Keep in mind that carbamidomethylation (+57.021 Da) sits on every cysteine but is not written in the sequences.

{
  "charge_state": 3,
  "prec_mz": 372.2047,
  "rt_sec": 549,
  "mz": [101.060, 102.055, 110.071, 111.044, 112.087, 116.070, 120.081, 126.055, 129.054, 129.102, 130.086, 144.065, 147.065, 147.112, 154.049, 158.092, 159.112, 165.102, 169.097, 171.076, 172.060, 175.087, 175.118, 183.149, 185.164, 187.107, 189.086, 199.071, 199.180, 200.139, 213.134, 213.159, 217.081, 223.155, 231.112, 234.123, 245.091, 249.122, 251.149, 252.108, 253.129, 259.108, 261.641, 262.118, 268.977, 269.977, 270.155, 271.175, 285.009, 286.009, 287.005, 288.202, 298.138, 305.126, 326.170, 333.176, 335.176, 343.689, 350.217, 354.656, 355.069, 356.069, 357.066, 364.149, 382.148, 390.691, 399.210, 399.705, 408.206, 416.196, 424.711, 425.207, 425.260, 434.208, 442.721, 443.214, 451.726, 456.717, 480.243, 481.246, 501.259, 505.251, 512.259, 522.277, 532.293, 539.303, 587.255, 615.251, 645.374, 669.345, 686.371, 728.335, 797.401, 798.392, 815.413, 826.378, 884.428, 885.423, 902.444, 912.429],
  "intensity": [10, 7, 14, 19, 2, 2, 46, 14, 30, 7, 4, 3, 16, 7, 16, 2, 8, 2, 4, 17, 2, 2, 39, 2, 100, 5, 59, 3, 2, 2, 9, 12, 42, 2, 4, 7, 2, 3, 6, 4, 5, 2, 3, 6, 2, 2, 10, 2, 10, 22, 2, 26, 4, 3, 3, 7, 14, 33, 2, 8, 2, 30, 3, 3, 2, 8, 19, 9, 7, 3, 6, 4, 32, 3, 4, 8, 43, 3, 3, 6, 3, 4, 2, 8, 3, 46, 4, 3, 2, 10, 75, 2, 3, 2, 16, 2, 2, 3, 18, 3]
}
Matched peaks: 102.055 is E immonium, 110.071 is H immonium, 112.087 is R-NH3 immonium, 120.081 is F immonium, 158.092 is y1-NH3, 159.112 is internal VS-CO, 169.097 is internal VS-H2O, 175.118 is y1, 185.164 is a2, 187.107 is internal VS, 189.086 is internal SE-CO, 199.071 is internal SE-H2O, 213.134 is y3 2+, 213.159 is b2, 217.081 is internal SE, 223.155 is internal HI-CO, 234.123 is internal FN-CO, 251.149 is internal HI, 252.108 is internal NH, 261.641 is y4-NH3 2+, 262.118 is internal FN, 270.155 is y4 2+, 271.175 is y2-NH3, 288.202 is y2, 335.176 is y5-NH3 2+, 343.689 is y5 2+, 364.149 is internal SEF, 408.206 is y6 2+, 425.260 is y3, 442.721 is y7-H2O 2+, 443.214 is y7-NH3 2+, 451.726 is y7 2+, 501.259 is y8 2+, 512.259 is internal FNHI, 522.277 is y4-NH3, 539.303 is y4, 669.345 is y5-NH3, 686.371 is y5, 797.401 is y6-H2O, 798.392 is y6-NH3, 815.413 is y6, 884.428 is y7-H2O, 885.423 is y7-NH3, 902.444 is y7
Candidate: LVSEFNHIR
Est. probability: 99%
Modified residues: none
Mass error: -0.7 ppm
Intensity explained: 68%
Bond coverage: 8 of 8
Protein: V-type proton ATPase subunit d (vatD-1, P54641)
Protein positions: 84-92
Species: Dictyostelium discoideum
Order not shown by the fragments: none

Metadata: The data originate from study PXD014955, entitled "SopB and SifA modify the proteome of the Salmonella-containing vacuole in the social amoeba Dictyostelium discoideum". Species listed for the study: Dictyostelium discoideum and Salmonella enterica subsp. enterica serovar Typhimurium str. 14028S. The study asks how the Salmonella Typhimurium effectors SopB and SifA remodel the Salmonella-containing vacuole in the amoeba Dictyostelium discoideum. Fractions enriched in the vacuoles were isolated from amoebae infected with wild-type, sopB or sifA bacteria and analysed by gel-fractionated shotgun proteomics. The sample: fraction: gel slice 7. Digestion enzyme: trypsin. Instrument: Q Exactive; fragmentation: HCD.